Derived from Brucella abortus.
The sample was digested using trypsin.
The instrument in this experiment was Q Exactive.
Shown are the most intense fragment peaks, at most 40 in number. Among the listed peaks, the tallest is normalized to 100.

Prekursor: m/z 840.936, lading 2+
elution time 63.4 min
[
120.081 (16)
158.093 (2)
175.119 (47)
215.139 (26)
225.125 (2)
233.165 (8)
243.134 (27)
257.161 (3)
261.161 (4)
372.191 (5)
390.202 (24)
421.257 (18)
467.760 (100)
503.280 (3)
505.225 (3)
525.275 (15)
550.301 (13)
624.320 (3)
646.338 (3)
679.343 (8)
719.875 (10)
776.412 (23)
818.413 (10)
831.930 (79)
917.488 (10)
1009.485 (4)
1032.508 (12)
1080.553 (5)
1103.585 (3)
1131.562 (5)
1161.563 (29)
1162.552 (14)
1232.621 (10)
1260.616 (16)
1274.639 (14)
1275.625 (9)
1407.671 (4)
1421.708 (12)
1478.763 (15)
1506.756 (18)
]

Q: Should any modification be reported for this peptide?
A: Nope.

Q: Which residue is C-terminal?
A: That is arginine (R).

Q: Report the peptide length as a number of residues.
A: The peptide is 13 residues long.

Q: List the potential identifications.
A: EIFIEDVREEFVR - 99%

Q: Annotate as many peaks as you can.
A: 120.081: immonium F, 158.093: y1-NH3+, 175.119: y1+, 215.139: a2+, 225.125: b2-H2O+, 233.165: int IF-CO, 243.134: b2+, 257.161: y2-NH3+, 261.161: int IF, 372.191: b3-H2O+, 390.202: b3+, 421.257: y3+, 467.760: y7++, 503.280: b4+, 525.275: y8++, 550.301: y4+, 646.338: y10++, 679.343: y5+, 719.875: y11++, 776.412: y12++, 818.413: y6-NH3+, 831.930: precursor-H2O++, 917.488: y7-NH3+, 1032.508: y8-NH3+, 1131.562: b9+, 1161.563: y9-NH3+, 1232.621: a10+, 1260.616: b10+, 1274.639: y10-NH3+, 1407.671: b11+, 1421.708: y11-NH3+, 1478.763: a12+, 1506.756: b12+

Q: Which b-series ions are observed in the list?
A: b2, b3, b4, b9, b10, b11 and b12.

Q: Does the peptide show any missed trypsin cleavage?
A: Yes, 1; the enzyme did not cut after R8.

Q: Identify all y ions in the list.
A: y1, y3, y4, y5, y7, y8, y10, y11 and y12.

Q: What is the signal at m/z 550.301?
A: m/z 550.301 is assigned as y4+, that is, the last 4 residues (EFVR), charge 1+.